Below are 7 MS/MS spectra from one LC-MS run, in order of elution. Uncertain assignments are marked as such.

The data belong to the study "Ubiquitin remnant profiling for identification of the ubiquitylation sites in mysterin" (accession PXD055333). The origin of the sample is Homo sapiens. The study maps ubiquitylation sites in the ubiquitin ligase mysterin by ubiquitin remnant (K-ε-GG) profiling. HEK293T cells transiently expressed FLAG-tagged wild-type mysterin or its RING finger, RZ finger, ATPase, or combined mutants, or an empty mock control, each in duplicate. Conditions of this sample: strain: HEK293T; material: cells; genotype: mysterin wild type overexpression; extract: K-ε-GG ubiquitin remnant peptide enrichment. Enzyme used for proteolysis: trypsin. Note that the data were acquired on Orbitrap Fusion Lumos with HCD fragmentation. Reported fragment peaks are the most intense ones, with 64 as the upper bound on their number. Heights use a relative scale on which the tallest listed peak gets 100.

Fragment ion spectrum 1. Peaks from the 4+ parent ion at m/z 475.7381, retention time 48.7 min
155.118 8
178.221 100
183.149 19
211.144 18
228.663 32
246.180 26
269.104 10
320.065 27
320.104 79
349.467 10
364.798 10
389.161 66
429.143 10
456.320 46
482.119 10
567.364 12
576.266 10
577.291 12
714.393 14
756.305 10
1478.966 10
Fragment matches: 246.180 y2 +VK, 456.320 y4 +PI, 228.663 y4^2, 714.393 y6 +EE, 756.305 b6
Sequences that fit:
* VMHC[+57.0215]LDK[+114.0429]STEEPIVK [0.90]

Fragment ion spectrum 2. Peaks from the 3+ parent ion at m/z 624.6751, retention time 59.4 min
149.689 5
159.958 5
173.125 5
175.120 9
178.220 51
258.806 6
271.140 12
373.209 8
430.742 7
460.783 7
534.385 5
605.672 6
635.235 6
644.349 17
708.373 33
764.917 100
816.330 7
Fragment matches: 175.120 y1 +R, 430.742 y7^2, 644.349 y11^2, 708.373 y12^2 +Q, 764.917 y13^2 +I
Sequences that fit:
* TK[+114.0429]IQAQIDRFPIGDR [0.90]

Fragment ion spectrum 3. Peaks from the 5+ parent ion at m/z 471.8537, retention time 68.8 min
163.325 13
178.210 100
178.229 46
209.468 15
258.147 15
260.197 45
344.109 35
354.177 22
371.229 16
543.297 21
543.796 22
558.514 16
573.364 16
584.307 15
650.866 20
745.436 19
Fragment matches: 260.197 y2 +IK, 573.364 y5 +IAE, 745.436 y7 +AT, 371.229 y3-18, 354.177 b2-18
Sequences that fit:
* EK[+114.0429]LC[+57.0215]FLDKVEPHATIAEIK [0.45]
* EKLC[+57.0215]FLDK[+114.0429]VEPHATIAEIK [0.15]

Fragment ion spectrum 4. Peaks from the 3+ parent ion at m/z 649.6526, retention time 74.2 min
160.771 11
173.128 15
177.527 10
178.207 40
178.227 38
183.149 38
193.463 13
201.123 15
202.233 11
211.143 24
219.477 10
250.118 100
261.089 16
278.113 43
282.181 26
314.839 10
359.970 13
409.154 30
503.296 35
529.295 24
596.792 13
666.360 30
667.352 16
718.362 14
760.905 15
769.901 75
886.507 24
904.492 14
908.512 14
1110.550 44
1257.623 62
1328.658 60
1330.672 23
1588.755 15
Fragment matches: 503.296 y5, 666.360 y6 +Y, 1110.550 y9 +SDK[+114.0429], 1257.623 y10 +F, 1328.658 y11 +A, 769.901 y13^2 +PL, 278.113 b2 +NY, 409.154 b3 +M, 760.905 y13-18^2, 261.089 b2-17, 250.118 a2, 183.149 int PL-28, 211.143 int PL, 282.181 int PLA
Sequences that fit:
* NYMPLAFSDK[+114.0429]YGLGTR [0.99]

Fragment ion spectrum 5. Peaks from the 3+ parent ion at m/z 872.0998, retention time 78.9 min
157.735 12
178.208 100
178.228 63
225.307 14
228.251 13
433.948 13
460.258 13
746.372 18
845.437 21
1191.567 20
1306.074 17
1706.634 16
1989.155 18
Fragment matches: 746.372 y6, 845.437 y7 +V, 1191.567 y10 +SC[+57.0215]V
Sequences that fit:
* K[+114.0429]IFDDAYKSQLSC[+57.0215]VVVDDIER [0.35]
* KIFDDAYK[+114.0429]SQLSC[+57.0215]VVVDDIER [0.20]

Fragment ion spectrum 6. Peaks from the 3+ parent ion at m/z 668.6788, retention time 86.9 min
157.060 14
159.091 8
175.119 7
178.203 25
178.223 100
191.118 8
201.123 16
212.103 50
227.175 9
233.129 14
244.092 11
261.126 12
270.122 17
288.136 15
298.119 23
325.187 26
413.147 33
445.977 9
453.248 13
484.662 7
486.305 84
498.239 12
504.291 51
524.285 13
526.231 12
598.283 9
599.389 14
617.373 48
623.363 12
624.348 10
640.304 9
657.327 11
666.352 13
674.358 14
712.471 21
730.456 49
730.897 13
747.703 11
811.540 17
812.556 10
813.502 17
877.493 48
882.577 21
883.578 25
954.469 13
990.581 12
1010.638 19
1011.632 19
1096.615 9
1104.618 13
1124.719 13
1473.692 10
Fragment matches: 175.119 y1 +R, 504.291 y3 +SK[+114.0429], 617.373 y4 +L, 730.456 y5 +L, 877.493 y6 +M[+15.9949], 990.581 y7 +I, 1104.618 y8 +N, 674.358 y10^2 +NE, 730.897 y11^2 +L, 657.327 b5, 298.119 b2-18, 413.147 b3-18, 526.231 b4-18, 288.136 a2, 159.091 Imm-W
Sequences that fit:
* EWDLLNENIM[+15.9949]LLSK[+114.0429]R [0.99]

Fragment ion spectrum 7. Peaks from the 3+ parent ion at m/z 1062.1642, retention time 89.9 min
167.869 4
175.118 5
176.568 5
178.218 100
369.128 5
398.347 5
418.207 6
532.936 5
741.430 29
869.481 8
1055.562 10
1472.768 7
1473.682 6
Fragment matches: 175.118 y1 +R, 418.207 y3 +QD, 741.430 y6 +PLI, 869.481 y7 +Q, 1055.562 y8 +W, 369.128 b3 +[-17.0265]-QPC[+57.0215]
Sequences that fit:
* [-17.0265]-QPC[+57.0215]ASQSSLK[+114.0429]DINWDSSQWQPLIQDR [0.60]